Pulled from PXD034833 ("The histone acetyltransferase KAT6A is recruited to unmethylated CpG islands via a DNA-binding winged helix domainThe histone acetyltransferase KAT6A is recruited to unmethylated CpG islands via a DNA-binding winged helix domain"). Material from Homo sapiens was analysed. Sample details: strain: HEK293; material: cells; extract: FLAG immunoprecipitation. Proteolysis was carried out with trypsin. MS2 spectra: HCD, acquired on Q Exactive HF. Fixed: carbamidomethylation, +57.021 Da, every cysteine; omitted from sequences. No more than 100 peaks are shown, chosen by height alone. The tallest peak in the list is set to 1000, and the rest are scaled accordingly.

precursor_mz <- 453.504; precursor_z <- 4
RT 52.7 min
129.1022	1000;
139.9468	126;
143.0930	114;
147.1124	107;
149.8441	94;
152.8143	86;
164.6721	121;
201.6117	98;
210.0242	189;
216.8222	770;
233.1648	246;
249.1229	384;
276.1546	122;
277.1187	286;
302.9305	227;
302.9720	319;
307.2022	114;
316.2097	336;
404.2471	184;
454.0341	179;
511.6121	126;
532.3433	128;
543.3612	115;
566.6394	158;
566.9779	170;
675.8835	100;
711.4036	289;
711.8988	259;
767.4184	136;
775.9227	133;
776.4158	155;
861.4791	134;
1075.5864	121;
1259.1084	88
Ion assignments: y1 +K = 147.1124; y2 +E = 276.1546; y3 +K = 404.2471; y4 +K = 532.3433; y5²⁺ +V = 316.2097; y9 = 1075.5864; y11²⁺ +FK = 675.8835; y12²⁺ +A = 711.4036; y13²⁺ +E = 775.9227; y14³⁺ +F = 566.6394; y1-H2O = 129.1022; y5-H2O²⁺ = 307.2022; a2 = 233.1648; y14³⁺ M+1 = 566.9779; y12²⁺ M+1 = 711.8988
Interpretation: IFEAFKLTDDVKKEK (confidence 0.99)
Chemical formula: C84H135N19O25 | Calculated monoisotopic mass: 1809.9877 Da | Explained intensity: 48% | Order not fixed by the main ion series: F5-K6, L7-D10